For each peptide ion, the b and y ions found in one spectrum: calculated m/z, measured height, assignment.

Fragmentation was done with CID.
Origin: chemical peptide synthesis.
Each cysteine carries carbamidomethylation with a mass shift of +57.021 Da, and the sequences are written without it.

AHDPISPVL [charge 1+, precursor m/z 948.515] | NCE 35
[324.130,23] "b_3"
[328.223,20] "y_3"
[415.255,18] "y_4"
[421.183,2] "b_4"
[534.267,28] "b_5"
[621.299,71] "b_6"
[625.392,100] "y_6"
[718.352,5] "b_7"
[740.419,39] "y_7"
[817.420,94] "b_8"
[877.478,4] "y_8"

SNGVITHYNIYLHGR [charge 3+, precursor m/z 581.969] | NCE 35
[185.103,2] "y_3++"
[202.082,5] "b_2"
[232.140,2] "y_2"
[241.645,3] "y_4++"
[259.104,4] "b_3"
[323.177,7] "y_5++"
[358.172,5] "b_4"
[369.199,12] "y_3"
[379.719,2] "y_6++"
[436.717,1] "b_8++"
[471.256,10] "b_5"
[482.283,16] "y_4"
[493.738,6] "b_9++"
[518.272,3] "y_8++"
[550.280,4] "b_10++"
[572.304,2] "b_6"
[586.802,4] "y_9++"
[631.812,3] "b_11++"
[637.325,34] "y_10++"
[645.347,19] "y_5"
[688.354,2] "b_12++"
[693.867,100] "y_11++"
[709.363,1] "b_7"
[743.402,18] "y_12++"
[758.431,7] "y_6"
[771.912,77] "y_13++"
[828.934,1] "y_14++"
[872.426,2] "b_8"
[986.469,3] "b_9"
[1035.537,2] "y_8"
[1099.553,3] "b_10"

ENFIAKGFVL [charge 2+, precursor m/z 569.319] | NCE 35
[231.170,25] "y_2"
[244.093,11] "b_2"
[374.242,4] "y_7++"
[380.703,2] "b_7++"
[391.161,23] "b_3"
[435.260,8] "y_4"
[447.776,8] "y_8++"
[454.237,6] "b_8++"
[503.771,70] "b_9++"
[504.245,43] "b_4"
[563.355,26] "y_5"
[575.282,11] "b_5"
[634.392,100] "y_6"
[703.377,9] "b_6"
[747.476,47] "y_7"
[894.545,30] "y_8"
[907.467,30] "b_8"
[1006.536,36] "b_9"

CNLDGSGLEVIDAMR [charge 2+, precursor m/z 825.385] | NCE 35
[275.081,18] "b_2"
[306.159,4] "y_2"
[377.197,22] "y_3"
[388.165,24] "b_3"
[417.213,4] "y_7++"
[492.223,66] "y_4"
[502.266,6] "y_9++"
[503.192,28] "b_4"
[560.213,6] "b_5"
[574.292,6] "y_11++"
[605.308,68] "y_5"
[631.806,4] "y_12++"
[647.245,28] "b_6"
[688.348,18] "y_13++"
[704.267,56] "b_7"
[745.369,6] "y_14++"
[817.351,100] "b_8"
[833.419,62] "y_7"
[946.393,34] "b_9"
[1003.524,78] "y_9"
[1045.462,26] "b_10"
[1090.556,28] "y_10"
[1147.578,78] "y_11"
[1158.546,34] "b_11"
[1262.604,70] "y_12"
[1273.573,16] "b_12"
[1344.610,6] "b_13"
[1375.689,26] "y_13"
[1475.651,14] "b_14"

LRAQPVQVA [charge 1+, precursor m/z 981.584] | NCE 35
[317.182,2] "y_3"
[341.230,8] "b_3"
[469.288,25] "b_4"
[513.303,47] "y_5"
[566.341,4] "b_5"
[641.362,4] "y_6"
[665.409,19] "b_6"
[712.399,3] "y_7"
[793.468,50] "b_7"
[868.500,7] "y_8"
[892.536,100] "b_8"

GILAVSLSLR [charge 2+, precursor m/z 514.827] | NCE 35
[171.113,4] "b_2"
[175.119,4] "y_1"
[284.197,18] "b_3"
[288.203,10] "y_2"
[337.713,1] "y_6++"
[355.234,29] "b_4"
[373.232,9] "y_7++"
[375.235,40] "y_3"
[429.774,36] "y_8++"
[454.302,64] "b_5"
[486.316,39] "y_9++"
[488.319,70] "y_4"
[541.334,45] "b_6"
[575.351,100] "y_5"
[654.419,30] "b_7"
[674.420,47] "y_6"
[741.451,8] "b_8"
[745.457,28] "y_7"
[854.535,3] "b_9"
[858.541,17] "y_8"

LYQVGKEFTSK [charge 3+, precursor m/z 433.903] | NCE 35
[147.113,2] "y_1"
[234.145,2] "y_2"
[277.155,14] "b_2"
[335.193,3] "y_3"
[345.203,1] "b_6++"
[370.203,3] "y_6++"
[398.714,11] "y_7++"
[405.213,8] "b_3"
[409.724,6] "b_7++"
[448.248,23] "y_8++"
[482.261,3] "y_4"
[483.258,2] "b_8++"
[504.282,76] "b_4"
[512.277,100] "y_9++"
[533.782,2] "b_9++"
[561.303,1] "b_5"
[577.298,4] "b_10++"
[593.809,68] "y_10++"
[611.304,5] "y_5"
[796.420,1] "y_7"

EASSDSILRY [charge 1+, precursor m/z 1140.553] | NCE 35
[451.266,1] "y_3"
[564.350,2] "y_4"
[651.382,100] "y_5"
[690.294,1] "b_7"
[766.409,3] "y_6"
[853.441,2] "y_7"
[940.473,4] "y_8"
[959.479,32] "b_9"
[1011.511,32] "y_9"

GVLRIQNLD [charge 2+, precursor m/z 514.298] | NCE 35
[247.129,6] "y_2"
[270.181,2] "b_3"
[361.172,13] "y_3"
[391.238,8] "b_7++"
[426.282,6] "b_4"
[436.253,4] "y_7++"
[447.780,100] "b_8++"
[489.230,4] "y_4"
[539.366,6] "b_5"
[602.314,5] "y_5"
[667.425,31] "b_6"
[758.416,3] "y_6"
[781.468,25] "b_7"
[871.500,4] "y_7"
[894.552,2] "b_8"

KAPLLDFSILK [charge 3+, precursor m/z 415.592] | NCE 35
[130.602,6] "y_2++"
[147.113,14] "y_1"
[187.144,5] "y_3++"
[200.139,10] "b_2"
[230.660,5] "y_4++"
[260.197,13] "y_2"
[262.184,51] "b_5++"
[297.192,3] "b_3"
[304.194,26] "y_5++"
[319.697,45] "b_6++"
[361.708,78] "y_6++"
[373.281,21] "y_3"
[393.231,60] "b_7++"
[410.276,60] "b_4"
[436.747,12] "b_8++"
[460.313,38] "y_4"
[474.792,3] "y_8++"
[493.289,13] "b_9++"
[523.360,45] "b_5"
[549.832,24] "b_10++"
[558.837,9] "y_10++"
[607.381,55] "y_5"
[638.387,27] "b_6"
[722.408,100] "y_6"
[835.492,1] "y_7"
[985.572,1] "b_9"

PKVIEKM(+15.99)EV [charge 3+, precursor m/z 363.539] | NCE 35
[118.086,5] "y_1"
[226.155,2] "b_2"
[261.633,2] "y_4++"
[284.179,2] "b_5++"
[326.155,1] "y_5++"
[348.226,100] "b_6++"
[421.744,3] "b_7++"
[438.307,1] "b_4"
[486.265,36] "b_8++"
[496.278,14] "y_8++"
[522.259,3] "y_4"
[651.302,1] "y_5"